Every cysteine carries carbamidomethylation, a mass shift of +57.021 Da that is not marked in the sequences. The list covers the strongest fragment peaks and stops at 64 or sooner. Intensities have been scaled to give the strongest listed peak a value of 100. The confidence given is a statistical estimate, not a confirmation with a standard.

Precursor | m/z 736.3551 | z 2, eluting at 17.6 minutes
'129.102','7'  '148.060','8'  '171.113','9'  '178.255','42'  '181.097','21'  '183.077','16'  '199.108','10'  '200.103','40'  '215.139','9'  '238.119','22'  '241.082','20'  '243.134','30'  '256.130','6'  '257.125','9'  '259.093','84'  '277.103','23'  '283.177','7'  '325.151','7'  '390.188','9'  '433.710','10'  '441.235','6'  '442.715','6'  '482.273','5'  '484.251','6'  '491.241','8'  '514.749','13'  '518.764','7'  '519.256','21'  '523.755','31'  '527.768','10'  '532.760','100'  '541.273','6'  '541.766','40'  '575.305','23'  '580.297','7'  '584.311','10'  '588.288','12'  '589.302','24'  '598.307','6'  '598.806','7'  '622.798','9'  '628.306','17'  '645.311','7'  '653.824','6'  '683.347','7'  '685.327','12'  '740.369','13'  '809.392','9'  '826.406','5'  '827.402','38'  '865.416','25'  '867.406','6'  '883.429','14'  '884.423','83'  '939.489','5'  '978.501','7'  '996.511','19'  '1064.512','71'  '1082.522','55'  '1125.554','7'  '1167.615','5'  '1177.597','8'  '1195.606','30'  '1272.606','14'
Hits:
* AQGPKGGSGSGPTIEE 99%
Bonds covered: 11 of 15 | Protein match: Heat shock 70 kDa protein 1A (HSPA1A, P0DMV8) | Location: 624-639 | Observed mass: 1470.696 Da | Cleavage: one end was not made by the enzyme | Order not shown by the fragments: A1-Q2, P4-K5, G6-S8
Identified fragments: 148.060 = y1; 277.103 = y2; 390.188 = y3; 491.241 = y4; 588.288 = y5; 645.311 = y6; 1272.606 = y14; 200.103 = b2; 257.125 = b3; 482.273 = b5; 683.347 = b8; 740.369 = b9; 827.402 = b10; 884.423 = b11; 442.715 = b11 2+; 1082.522 = b13; 541.766 = b13 2+; 1195.606 = b14; 598.307 = b14 2+; 259.093 = y2-H2O; 183.077 = b2-NH3; 809.392 = b10-H2O; 433.710 = b11-H2O 2+; 1064.512 = b13-H2O; 532.760 = b13-H2O 2+; 1177.597 = b14-H2O; 589.302 = b14-H2O 2+; 653.824 = b15-H2O 2+; 1167.615 = a14; 171.113 = int. PT-CO; 181.097 = int. PT-H2O; 199.108 = int. PT; 215.139 = int. TI; 238.119 = int. GPT-H2O; 243.134 = int. IE; 256.130 = int. GPT; 283.177 = int. GPK; 441.235 = int. PTIE; 484.251 = int. PKGGSG; 598.806 = b14 2+ iso1

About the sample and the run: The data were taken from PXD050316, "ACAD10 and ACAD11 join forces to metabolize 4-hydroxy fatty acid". Organism of origin: Homo sapiens. The study examines how ACAD10 and ACAD11 metabolize 4-hydroxy fatty acids and how ACAD10 is internally cleaved during maturation. This dataset contains proteomic analysis of HA-tagged ACAD10 pulled down from HepG2 cells, used to map the internal cleavage site of ACAD10 by searching with trypsin or GluC (semi-specific) digestion settings. The sample: material: cell lysate affinity pull-down; extract: anti-HA pull-down. Peptides were produced with Glu-C as the protease. Acquisition: HCD on Orbitrap Fusion Lumos.